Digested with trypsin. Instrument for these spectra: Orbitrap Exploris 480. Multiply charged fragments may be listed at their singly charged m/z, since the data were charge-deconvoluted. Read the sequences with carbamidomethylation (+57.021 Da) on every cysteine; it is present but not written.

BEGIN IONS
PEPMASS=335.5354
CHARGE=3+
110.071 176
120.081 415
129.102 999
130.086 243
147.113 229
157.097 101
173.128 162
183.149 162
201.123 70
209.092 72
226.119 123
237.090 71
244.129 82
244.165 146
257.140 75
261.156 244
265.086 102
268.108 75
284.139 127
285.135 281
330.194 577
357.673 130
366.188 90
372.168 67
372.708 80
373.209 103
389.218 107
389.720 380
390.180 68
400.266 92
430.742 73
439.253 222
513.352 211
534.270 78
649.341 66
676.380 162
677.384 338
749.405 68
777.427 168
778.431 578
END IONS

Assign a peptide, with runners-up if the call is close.
KVTM(diox)LRPK
ID confidence: 0.90

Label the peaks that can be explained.
y1 147.113
y2 244.165
y3 400.266
y4 513.352
y5 676.380
y6 777.427
y6²⁺ 389.218
y1-H2O 129.102
y1-NH3 130.086
b6-NH3²⁺ 372.708

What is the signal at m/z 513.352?
Peak at m/z 513.352, assigned y4: the last 4 residues (LRPK), charge 1+.

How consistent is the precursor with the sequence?
The error is -0.5 ppm, given a calculated m/z of 335.5356.